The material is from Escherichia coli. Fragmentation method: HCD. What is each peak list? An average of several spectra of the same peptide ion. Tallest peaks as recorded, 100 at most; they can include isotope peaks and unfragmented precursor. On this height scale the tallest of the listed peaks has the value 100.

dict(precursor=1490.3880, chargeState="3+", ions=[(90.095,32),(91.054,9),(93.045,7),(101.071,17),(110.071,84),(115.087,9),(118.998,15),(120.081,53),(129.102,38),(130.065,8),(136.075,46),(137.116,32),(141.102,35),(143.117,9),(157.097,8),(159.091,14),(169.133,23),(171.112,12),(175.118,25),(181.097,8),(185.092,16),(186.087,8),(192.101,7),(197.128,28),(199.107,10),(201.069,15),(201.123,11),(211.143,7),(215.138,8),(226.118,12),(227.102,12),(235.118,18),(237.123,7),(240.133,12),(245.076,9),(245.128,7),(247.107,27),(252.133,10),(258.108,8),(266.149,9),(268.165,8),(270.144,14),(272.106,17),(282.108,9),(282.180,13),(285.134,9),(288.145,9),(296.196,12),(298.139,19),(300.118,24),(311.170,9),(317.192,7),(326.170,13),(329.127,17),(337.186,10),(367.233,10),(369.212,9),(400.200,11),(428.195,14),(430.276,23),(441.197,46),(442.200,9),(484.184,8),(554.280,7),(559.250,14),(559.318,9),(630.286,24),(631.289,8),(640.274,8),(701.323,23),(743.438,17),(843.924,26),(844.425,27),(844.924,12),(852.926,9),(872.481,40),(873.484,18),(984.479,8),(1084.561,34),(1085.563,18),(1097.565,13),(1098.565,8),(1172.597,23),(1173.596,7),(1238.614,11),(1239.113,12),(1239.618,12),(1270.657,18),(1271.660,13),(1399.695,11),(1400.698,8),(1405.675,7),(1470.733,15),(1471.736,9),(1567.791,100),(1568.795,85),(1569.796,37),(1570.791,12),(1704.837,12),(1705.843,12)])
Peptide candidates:
#1 YTSPDPCAGVADKELLAFDAPDLDLFHPAEVSPDEAIELAAR (90%)
Modified residues: none
Explained intensity: 58%
Species: Escherichia coli
Ion assignments: 1567.791 (y15); 1568.795 (y15 isotope); 110.071 (immonium H); 120.081 (immonium F); 441.197 (internal PDLD); 136.075 (immonium Y); 872.481 (y8); 1569.796 (y15 2nd isotope); 1084.561 (y10); 844.425 (y16-H2O++ isotope); 247.107 (b2-H2O); 843.924 (y16-H2O++); 175.118 (y1); 300.118 (internal SPD); 430.276 (y4); 298.139 (internal PAE); 1270.657 (y12); 1085.563 (y10 isotope); 873.484 (y8 isotope); 329.127 (internal PCAG); 743.438 (y7); 272.106 (internal PCA); 1470.733 (y14); 428.195 (internal PCAGV); 1271.660 (y12 isotope); 326.170 (internal PDL); 1570.791 (y15 3rd isotope); 1704.837 (y16); 1239.618 (y23++ 2nd isotope); 1705.843 (y16 isotope); 1239.113 (y23++ isotope); 844.924 (y16-H2O++ 2nd isotope); 1399.695 (y13); 1238.614 (y23++); 442.200 (internal PDLD isotope); 559.318 (y5); 1471.736 (y14 isotope); 852.926 (y16++); 282.108 (internal SPD-H2O); 484.184 (internal PDPCA); 1400.698 (y13 isotope); 237.123 (a2); 554.280 (internal PDLDL); 317.192 (y3)